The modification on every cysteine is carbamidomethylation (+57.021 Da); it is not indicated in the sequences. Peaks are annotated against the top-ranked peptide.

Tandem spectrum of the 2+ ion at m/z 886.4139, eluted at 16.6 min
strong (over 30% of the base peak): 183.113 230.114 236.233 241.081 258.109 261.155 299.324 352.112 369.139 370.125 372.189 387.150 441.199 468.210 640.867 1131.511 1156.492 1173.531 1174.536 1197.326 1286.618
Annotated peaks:
261.155 → y_2
1173.531 → y_10
1286.618 → y_11
258.109 → b_2
387.150 → b_3
372.189 → y_3-H2O
1156.492 → y_10-NH3
241.081 → b_2-NH3
369.139 → b_3-H2O
370.125 → b_3-NH3
468.210 → b_4-H2O
230.114 → a_2
1174.536 → y_10 M+1
Proposed peptide: QEEVINNNNNNVENK
Probability correct: 0.90
Next best: nothing close
Modified residues: none
Calculated monoisotopic mass: 1770.8133 Da
Matched intensity: 72%
Bonds covered: 5 of 14
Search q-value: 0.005
Order not shown by the fragments: Q1-E2, N6-E13, N14-K15

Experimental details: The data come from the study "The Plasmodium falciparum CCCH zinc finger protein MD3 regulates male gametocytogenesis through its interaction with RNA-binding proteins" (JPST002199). Sample details: organism: Plasmodium falciparum. The proteins underwent trypsin digestion. Tandem mass spectra were obtained by HCD.